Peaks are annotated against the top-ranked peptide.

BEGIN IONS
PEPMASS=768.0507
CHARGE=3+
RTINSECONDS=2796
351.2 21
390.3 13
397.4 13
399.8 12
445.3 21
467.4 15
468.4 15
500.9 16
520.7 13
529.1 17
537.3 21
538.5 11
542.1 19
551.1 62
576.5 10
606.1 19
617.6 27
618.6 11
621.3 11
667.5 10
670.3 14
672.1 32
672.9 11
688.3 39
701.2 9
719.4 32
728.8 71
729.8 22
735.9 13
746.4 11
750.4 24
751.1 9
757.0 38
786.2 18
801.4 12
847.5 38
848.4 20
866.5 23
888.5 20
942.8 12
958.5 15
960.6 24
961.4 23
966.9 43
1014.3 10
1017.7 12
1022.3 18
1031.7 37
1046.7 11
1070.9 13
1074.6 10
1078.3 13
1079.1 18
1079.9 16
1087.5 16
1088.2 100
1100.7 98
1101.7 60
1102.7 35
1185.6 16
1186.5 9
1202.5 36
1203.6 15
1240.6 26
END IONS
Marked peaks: y3 +KDK = 390.3; y5 +LN = 617.6; y6 +A = 688.3; y7 +I = 801.4; y8 +S = 888.5; y10 +PD = 1100.7; y10^2 = 551.1; y13^2 +GGQ = 672.1; y14^2 +L = 728.8; y15^2 +D = 786.2; y18^2 +NSC[Carbamidomethyl] = 966.9; y20^2 +IE = 1087.5; b7 = 847.5; b8 +L = 960.6; b9 +G = 1017.7; b10 +G = 1074.6; b11 +Q = 1202.5; b4-H2O = 467.4; y5 13C = 618.6; b7 13C = 848.4; y10 13C = 1101.7; b11 13C = 1203.6
Top candidate: KIENSC[Carbamidomethyl]DLGGQPDSIALNKDK
Assignment confidence: very strong
Calculated mass: 2301.1271 Da
Mass error: +1.4 ppm
Matched intensity: 46%
Order not fixed by the main ion series: I2-E3, N4-C6, P12-D13, L17-N18, K19-K21

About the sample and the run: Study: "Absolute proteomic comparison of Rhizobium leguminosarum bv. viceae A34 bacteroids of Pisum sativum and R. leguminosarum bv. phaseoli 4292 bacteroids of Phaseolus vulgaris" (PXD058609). Experimental condition: material: root nodule bacteroids. Enzyme used for proteolysis: trypsin. Mass spectrometer: LTQ Orbitrap. Fragmentation method: CID. Expect fragment mass errors of up to 0.5 m/z.